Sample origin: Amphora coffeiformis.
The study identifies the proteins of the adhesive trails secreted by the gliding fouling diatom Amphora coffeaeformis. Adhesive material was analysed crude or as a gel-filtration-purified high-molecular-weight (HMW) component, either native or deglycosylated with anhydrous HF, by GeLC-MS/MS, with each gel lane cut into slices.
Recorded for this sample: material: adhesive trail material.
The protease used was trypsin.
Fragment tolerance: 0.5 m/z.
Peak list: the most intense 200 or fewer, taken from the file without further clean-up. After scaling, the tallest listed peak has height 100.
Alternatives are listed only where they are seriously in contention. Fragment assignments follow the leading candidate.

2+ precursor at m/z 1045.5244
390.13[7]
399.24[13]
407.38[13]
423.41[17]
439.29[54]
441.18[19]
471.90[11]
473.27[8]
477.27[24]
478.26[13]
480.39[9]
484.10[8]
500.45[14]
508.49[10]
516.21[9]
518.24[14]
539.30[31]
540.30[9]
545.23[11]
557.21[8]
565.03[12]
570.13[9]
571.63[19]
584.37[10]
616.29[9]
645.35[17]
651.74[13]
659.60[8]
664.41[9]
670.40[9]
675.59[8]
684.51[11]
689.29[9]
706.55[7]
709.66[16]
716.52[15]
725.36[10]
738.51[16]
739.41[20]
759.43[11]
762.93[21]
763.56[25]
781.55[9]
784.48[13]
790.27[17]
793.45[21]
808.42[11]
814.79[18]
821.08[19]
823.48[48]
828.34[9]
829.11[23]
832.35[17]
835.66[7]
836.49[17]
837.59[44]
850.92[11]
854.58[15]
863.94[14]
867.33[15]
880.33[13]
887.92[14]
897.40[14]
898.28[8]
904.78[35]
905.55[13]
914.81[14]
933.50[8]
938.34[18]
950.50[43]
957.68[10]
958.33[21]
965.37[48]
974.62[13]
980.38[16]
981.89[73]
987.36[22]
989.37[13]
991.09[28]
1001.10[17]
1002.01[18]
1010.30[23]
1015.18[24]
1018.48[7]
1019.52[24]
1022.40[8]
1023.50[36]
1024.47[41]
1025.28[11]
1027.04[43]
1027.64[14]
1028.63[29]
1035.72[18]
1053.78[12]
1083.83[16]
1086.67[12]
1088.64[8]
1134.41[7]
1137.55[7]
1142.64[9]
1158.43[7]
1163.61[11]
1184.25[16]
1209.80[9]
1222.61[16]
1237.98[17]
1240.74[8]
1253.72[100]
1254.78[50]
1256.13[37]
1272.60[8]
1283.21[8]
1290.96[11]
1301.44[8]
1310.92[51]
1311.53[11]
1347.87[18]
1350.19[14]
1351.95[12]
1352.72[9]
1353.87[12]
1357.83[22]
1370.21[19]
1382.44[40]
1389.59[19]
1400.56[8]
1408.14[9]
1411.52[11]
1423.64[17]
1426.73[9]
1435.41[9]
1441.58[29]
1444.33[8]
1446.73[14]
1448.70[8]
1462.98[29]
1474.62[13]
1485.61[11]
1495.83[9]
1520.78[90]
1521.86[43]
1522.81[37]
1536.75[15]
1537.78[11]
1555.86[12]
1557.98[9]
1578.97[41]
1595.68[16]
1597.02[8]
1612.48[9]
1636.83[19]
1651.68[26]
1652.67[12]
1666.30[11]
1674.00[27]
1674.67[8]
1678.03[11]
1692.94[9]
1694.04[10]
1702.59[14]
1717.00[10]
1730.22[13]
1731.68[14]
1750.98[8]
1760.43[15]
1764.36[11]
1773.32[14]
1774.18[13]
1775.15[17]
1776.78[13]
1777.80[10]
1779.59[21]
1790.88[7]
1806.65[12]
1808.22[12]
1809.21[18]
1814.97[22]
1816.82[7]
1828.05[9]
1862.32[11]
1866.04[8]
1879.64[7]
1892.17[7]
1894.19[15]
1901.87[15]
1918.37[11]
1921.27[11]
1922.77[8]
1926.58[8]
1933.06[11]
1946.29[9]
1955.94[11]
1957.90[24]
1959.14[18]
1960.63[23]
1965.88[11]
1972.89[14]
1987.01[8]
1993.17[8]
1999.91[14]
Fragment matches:
| m/z | ion |
|---|---|
| 439.29 | y3+ |
| 1023.50 | y9+ |
| 1253.72 | y11+ |
| 1423.64 | y13+ |
| 1520.78 | y14+ |
| 1692.94 | y16+ |
| 738.51 | b7+ |
| 1814.97 | b17+ |
| 837.59 | y7+ or b8+ |
| 1254.78 | y11+ isotope |
| 1521.86 | y14+ isotope |
| 1694.04 | y16+ isotope |
Candidate: [Carbamidomethyl]-LINGDPAVTEGEEGLVYTR [leaning, 65%] / LINGD[Carbamidomethyl]PAVTEGEEGLVYTR [doubtful, 5%]
Localization is not certain.